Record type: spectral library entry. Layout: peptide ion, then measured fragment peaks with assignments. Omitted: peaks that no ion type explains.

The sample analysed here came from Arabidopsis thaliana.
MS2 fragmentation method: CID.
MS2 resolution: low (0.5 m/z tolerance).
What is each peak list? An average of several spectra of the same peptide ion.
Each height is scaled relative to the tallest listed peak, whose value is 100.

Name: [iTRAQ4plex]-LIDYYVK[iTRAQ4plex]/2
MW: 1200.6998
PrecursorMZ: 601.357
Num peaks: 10
553.37 25 y3
716.46 100 y4
717.44 32 y4 isotope
812.49 14 b5
831.48 39 y5
832.48 14 y5 isotope
911.54 10 b6
912.52 4 b6 isotope
944.53 33 y6
945.56 15 y6 isotope
Confidence: 0.99

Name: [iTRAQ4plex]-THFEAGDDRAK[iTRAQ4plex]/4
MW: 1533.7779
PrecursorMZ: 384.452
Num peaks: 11
259.73 9 y3^2
291.24 8 y1
317.38 100 y4^2
330.10 19 b4^2 or y8-H2O^3
362.20 7 y2
403.44 9 y6^2
438.95 52 y7^2
451.89 81 b7^2
494.22 11 y8-H2O^2
503.17 39 y8^2
530.29 3 b3
Confidence: 0.99

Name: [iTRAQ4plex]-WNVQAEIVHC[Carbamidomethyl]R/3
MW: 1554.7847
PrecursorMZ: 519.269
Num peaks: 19
336.67 11 b4^2
372.42 20 b5^2
436.95 27 b6^2
445.30 33 b2
472.22 100 y3
473.32 25 y3 isotope
571.34 93 y4
572.31 29 y4 isotope
684.39 43 y5
743.47 25 b5
744.44 10 b5 isotope
813.48 17 y6
872.47 64 b6
873.50 24 b6 isotope
884.54 14 y7
985.54 18 b7
986.55 10 b7 isotope
1084.68 7 b8
1085.64 4 b8 isotope
Confidence: 0.99

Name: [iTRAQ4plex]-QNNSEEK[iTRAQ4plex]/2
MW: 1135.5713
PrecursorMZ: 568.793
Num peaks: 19
291.23 12 y1
387.13 2 b2
420.33 11 y2
421.32 3 y2 isotope
501.24 8 b3
549.22 3 y3
560.06 100 prec-H2O^2
588.33 3 b4
636.33 13 y4
637.39 3 y4 isotope
700.37 3 b5-NH3
717.37 13 b5
718.28 5 b5 isotope
750.33 7 y5
751.37 1 y5 isotope
829.42 3 b6-NH3
846.33 13 b6
864.36 24 y6
865.45 11 y6 isotope
Confidence: 0.99